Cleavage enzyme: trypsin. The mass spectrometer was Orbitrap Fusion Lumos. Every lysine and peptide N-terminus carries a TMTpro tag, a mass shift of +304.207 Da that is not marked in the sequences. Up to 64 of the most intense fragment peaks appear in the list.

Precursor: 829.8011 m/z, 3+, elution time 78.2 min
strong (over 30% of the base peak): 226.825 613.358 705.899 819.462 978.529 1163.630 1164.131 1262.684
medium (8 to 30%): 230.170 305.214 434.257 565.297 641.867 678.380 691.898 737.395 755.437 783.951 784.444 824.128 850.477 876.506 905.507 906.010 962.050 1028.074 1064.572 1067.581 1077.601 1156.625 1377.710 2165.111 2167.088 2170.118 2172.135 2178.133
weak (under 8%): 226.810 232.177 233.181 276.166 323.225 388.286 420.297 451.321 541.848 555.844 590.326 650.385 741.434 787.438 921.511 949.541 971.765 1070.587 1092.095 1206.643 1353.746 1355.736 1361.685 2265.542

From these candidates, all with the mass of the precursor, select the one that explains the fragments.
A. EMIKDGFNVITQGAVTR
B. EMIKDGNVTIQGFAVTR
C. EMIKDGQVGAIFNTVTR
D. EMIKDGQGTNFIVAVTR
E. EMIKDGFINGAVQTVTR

C.

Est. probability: 0.99
Peak labels:
- y2, 276.166
- tag ion, 305.214
- b1, 434.257
- b4^2, 555.844
- b2, 565.297
- y5, 590.326
- b5^2, 613.358
- b6^2, 641.867
- a3, 650.385
- b3, 678.380
- b7^2, 705.899
- y6, 737.395
- b8^2, 755.437
- b9^2, 783.951
- b10^2, 819.462
- precursor-NH3^3, 824.128
- y7, 850.477
- y14^2, 905.507
- y14^2 13C, 906.010
- y8, 921.511
- b12^2, 949.541
- y15^2, 962.050
- y9, 978.529
- y10, 1077.601
- y12, 1262.684
- y13, 1377.710